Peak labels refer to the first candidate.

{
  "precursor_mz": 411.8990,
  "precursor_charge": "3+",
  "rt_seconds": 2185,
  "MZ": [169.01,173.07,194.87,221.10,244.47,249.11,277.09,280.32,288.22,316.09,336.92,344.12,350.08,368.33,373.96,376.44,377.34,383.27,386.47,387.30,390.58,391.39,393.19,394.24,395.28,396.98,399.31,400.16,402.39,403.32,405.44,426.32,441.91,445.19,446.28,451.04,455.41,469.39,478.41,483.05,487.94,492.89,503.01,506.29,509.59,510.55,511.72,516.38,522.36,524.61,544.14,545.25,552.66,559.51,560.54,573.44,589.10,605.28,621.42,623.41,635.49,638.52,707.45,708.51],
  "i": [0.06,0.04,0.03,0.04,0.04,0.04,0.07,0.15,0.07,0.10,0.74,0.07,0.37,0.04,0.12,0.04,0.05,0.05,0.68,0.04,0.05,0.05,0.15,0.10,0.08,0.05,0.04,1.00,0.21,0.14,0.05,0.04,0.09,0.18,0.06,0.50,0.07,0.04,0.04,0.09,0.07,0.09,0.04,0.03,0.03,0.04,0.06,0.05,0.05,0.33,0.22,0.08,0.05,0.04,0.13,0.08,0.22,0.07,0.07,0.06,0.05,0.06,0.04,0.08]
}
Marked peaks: y6++ (336.92), y7++ (386.47), y8++ (451.04), y9+++ (350.08), y9++ (524.61), b4-H2O (445.19), y5++ (280.32), b7++ (373.96), b3-H2O (316.09), y8-H2O++ (441.91), b4-H2O isotope (446.28)
Peptide matches:
  EGFEVLAVNKK (0.99)
Formula: C56H92N14O17
Calculated monoisotopic mass: 1232.6765 Da
Precursor mass error: -1.1 ppm
Matched intensity: 42%
Cleavages seen: 6 of 10
Measured neutral mass: 1232.675 Da

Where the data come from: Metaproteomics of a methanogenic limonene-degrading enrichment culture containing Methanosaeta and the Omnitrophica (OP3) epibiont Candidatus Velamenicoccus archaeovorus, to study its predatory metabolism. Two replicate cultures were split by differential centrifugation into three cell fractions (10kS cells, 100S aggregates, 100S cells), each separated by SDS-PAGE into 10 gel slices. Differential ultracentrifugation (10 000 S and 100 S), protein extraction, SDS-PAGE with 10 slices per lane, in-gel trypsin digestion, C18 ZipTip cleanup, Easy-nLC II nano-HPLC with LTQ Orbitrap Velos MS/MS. Recorded for this sample: run type: fraction series; organism: Methanosaeta and Candidatus Velamenicoccus archaeovorus (enrichment culture); material: cells; medium: methanogenic medium with limonene as carbon source; fraction: gel slice 10. Protease for the digest: trypsin. Instrument: LTQ Orbitrap Velos, CID. Low-resolution MS/MS; allow 0.5 m/z on fragment masses.